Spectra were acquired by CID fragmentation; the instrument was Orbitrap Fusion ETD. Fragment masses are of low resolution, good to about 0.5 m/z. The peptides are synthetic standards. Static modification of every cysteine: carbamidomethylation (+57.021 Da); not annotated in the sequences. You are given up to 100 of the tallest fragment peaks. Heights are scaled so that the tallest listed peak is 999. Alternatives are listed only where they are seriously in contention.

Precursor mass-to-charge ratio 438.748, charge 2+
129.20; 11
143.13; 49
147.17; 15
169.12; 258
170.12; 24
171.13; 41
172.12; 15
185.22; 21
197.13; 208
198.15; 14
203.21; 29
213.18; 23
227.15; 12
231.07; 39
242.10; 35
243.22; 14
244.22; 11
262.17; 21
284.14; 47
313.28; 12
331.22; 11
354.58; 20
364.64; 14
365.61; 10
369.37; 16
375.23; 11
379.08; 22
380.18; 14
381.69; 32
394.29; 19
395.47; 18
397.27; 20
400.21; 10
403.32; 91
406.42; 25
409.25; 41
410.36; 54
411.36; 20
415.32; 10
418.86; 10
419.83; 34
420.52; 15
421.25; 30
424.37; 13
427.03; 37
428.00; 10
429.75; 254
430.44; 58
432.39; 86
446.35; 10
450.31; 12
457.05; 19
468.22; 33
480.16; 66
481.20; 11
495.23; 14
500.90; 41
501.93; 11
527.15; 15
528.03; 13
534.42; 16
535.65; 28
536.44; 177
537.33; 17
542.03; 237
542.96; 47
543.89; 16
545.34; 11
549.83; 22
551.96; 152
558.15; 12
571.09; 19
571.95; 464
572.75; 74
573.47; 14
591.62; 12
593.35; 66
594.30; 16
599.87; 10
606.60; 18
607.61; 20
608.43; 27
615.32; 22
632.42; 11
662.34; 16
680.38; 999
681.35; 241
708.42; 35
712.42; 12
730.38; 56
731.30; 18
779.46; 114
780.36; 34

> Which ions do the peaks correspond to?
262.17 [y2 +DK]; 409.25 [y3 +F]; 480.16 [y4 +A]; 593.35 [y5 +L]; 680.38 [y6 +S]; 779.46 [y7 +V]; 197.13 [b2 +PV]; 284.14 [b3 +S]; 397.27 [b4 +L]; 468.22 [b5 +A]; 615.32 [b6 +F]; 730.38 [b7 +D]; 169.12 [a2]; 429.75 [p-H2O^2]; 481.20 [y4 isotope]; 594.30 [y5 isotope]; 681.35 [y6 isotope]; 731.30 [b7 isotope]; 780.36 [y7 isotope]

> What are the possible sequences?
PVSLAFDK
Reliability: high, 99%

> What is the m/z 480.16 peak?
Assignment for m/z 480.16: y4, i.e. the last 4 residues (AFDK), charge 1+.

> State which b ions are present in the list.
b2, b3, b4, b5, b6 and b7.

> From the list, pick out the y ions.
y2, y3, y4, y5, y6 and y7.